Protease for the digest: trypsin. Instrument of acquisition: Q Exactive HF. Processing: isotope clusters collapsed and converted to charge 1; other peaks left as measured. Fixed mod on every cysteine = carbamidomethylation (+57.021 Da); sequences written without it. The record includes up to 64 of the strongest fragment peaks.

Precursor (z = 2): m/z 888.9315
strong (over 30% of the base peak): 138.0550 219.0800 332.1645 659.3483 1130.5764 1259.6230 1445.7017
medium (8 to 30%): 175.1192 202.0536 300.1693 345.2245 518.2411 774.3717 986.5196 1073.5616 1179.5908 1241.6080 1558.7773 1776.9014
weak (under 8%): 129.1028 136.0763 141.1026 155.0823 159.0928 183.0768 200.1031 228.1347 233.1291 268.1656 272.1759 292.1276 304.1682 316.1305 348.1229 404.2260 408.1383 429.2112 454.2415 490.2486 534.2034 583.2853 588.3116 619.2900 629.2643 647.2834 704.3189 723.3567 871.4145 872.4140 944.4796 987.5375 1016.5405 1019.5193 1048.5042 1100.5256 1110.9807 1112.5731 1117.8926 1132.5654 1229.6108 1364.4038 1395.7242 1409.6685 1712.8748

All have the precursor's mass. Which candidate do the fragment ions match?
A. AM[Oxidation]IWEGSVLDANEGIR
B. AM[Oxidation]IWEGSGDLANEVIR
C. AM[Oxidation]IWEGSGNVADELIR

AM[Oxidation]IWEGSVLDANEGIR (A).

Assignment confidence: confident
Fragment matches:
ion	m/z
y1+	175.1192
y3+	345.2245
y5+	588.3116
y6+	659.3483
y7+	774.3717
y9+	986.5196
y10+	1073.5616
y11+	1130.5764
y12+	1259.6230
y13+	1445.7017
y13++	723.3567
y14+	1558.7773
b2+	219.0800
b3+	332.1645
b4+	518.2411
b5+	647.2834
b6+	704.3189
y11-H2O+	1112.5731
y12-H2O+	1241.6080
b2-CH4SO+	155.0823
b3-CH4SO+	268.1656
b4-CH4SO+	454.2415
b5-CH4SO+	583.2853
b10-H2O+	1100.5256
a3+	304.1682
a4+	490.2486
a5+	619.2900
IW-CO internal	272.1759
IW internal	300.1693
WE internal	316.1305
IWE internal	429.2112
W immonium	159.0928